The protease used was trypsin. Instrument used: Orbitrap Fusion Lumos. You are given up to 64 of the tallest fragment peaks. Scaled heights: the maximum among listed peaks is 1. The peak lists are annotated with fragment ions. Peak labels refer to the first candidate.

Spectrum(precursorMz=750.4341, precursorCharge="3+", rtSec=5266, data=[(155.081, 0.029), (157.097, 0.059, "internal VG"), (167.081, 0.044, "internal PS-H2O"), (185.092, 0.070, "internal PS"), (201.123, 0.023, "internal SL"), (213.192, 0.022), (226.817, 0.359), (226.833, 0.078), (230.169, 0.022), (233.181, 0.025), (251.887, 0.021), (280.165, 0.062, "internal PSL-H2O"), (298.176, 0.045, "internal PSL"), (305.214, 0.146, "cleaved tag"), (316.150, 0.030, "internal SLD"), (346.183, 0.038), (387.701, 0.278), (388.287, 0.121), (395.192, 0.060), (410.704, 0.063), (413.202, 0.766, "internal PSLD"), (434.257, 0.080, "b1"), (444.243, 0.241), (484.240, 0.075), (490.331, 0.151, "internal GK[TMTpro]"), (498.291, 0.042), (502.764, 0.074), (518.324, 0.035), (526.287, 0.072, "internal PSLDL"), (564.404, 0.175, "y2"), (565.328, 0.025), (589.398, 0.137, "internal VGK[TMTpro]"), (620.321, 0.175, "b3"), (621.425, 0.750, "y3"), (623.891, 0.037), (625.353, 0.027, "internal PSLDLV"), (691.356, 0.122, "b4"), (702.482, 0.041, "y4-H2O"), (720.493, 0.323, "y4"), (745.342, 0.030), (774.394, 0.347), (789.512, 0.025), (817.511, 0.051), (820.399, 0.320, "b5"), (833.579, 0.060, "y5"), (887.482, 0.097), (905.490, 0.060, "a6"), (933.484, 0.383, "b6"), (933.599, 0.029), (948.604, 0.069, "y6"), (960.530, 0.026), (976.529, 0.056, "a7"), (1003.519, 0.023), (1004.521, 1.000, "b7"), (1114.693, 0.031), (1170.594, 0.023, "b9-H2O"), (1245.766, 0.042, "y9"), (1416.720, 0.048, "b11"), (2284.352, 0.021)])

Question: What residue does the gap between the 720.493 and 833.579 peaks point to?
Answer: That is a gap of 113.086, so it matches leucine or isoleucine (L/I) (residue mass 113.084).

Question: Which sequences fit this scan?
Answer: [TMTpro]-EGEAT[Formyl]LAPSLDLVGK[TMTpro]I
Reliability: 0.90

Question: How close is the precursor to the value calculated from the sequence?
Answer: Error -0.3 ppm vs. calculated m/z 750.4343.